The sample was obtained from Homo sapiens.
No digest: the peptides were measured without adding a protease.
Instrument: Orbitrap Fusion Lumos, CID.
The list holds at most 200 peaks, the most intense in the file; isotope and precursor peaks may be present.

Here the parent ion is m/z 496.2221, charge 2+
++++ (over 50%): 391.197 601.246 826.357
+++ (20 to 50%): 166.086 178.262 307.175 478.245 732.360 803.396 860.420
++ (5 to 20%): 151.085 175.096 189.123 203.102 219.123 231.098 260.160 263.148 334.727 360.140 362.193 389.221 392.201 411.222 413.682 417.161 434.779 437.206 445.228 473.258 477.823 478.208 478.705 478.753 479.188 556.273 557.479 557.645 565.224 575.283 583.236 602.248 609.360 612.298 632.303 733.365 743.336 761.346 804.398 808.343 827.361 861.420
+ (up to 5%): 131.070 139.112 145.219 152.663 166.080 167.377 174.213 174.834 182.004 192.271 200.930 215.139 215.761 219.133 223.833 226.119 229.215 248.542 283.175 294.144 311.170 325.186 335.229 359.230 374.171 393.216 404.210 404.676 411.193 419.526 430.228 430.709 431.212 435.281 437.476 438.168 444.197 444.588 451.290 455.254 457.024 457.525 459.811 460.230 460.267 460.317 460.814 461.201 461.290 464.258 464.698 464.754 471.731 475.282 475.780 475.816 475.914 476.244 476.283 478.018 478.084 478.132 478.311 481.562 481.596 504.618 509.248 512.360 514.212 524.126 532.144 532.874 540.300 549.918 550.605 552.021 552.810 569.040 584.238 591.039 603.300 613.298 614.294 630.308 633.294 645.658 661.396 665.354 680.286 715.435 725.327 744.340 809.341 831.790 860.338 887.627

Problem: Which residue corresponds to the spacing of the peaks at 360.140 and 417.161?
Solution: Gap of 57.021 observed, consistent with residue mass 57.021 for glycine (G).

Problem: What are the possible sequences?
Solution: TEEGPSPQF (confidence 99%)

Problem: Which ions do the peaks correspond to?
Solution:
166.086  y(1)+
294.144  y(2)+
391.197  y(3)+
575.283  y(5)+
632.303  y(6)+
761.346  y(7)+
231.098  b(2)+
360.140  b(3)+
417.161  b(4)+
514.212  b(5)+
601.246  b(6)+
826.357  b(8)+
374.171  y(3)-NH3+
461.201  y(4)-NH3+
614.294  y(6)-H2O+
743.336  y(7)-H2O+
583.236  b(6)-H2O+
680.286  b(7)-H2O+
808.343  b(8)-H2O+
203.102  a(2)+
392.201  y(3)+ 13C
584.238  b(6)-H2O+ 13C
602.248  b(6)+ 13C
744.340  y(7)-H2O+ 13C
809.341  b(8)-H2O+ 13C
827.361  b(8)+ 13C

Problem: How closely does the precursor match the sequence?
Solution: Against the calculated m/z of 496.2220, the error is +0.2 ppm.

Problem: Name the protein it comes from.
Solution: Programmed cell death protein 2-like (PDCD2L, Q9BRP1), residues 134 to 142.

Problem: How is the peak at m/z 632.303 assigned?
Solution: m/z 632.303 is y(6)+: the last 6 residues (GPSPQF), charge 1+.

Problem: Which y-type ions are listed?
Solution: y1, y2, y3, y5, y6 and y7.